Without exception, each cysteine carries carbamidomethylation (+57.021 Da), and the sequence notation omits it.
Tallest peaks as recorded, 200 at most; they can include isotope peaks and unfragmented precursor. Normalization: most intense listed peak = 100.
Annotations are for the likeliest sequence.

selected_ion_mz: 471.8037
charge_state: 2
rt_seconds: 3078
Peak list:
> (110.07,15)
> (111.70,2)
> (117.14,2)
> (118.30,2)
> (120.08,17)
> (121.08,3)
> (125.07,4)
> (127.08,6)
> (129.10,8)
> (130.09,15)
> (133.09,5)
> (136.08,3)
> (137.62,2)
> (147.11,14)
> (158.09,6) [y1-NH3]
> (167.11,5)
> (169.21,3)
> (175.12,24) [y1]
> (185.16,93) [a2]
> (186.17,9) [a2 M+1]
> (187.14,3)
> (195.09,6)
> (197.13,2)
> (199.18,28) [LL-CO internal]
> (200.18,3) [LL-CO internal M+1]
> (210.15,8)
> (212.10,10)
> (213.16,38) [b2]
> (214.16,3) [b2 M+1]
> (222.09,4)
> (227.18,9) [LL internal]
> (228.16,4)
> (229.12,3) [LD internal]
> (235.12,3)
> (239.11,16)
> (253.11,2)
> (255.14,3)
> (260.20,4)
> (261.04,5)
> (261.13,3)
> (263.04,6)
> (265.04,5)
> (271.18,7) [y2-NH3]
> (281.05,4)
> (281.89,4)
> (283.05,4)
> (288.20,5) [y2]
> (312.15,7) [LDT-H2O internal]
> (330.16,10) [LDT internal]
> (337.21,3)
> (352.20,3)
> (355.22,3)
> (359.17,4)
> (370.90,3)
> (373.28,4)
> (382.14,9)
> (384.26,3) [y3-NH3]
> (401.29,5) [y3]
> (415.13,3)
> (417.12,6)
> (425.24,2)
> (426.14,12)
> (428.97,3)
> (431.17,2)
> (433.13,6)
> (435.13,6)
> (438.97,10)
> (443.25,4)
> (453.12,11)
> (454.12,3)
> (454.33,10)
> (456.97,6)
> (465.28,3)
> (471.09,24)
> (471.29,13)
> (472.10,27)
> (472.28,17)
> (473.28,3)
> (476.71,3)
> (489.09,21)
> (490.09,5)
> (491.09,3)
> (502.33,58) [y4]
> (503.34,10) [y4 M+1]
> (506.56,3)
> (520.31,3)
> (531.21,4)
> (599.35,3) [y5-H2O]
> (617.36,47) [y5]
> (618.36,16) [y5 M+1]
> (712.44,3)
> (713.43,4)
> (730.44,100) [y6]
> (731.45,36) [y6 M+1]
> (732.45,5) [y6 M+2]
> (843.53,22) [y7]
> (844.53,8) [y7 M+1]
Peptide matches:
1. VLLDTLLR | confident
Mods: none; Molecular formula: C43H79N11O12; Precursor mass error: +2.0 ppm; Matched intensity: 55%; Residues whose order the peaks leave open: none

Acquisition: Proteins were subjected to digestion with trypsin. MS2 spectra: HCD, acquired on Q Exactive.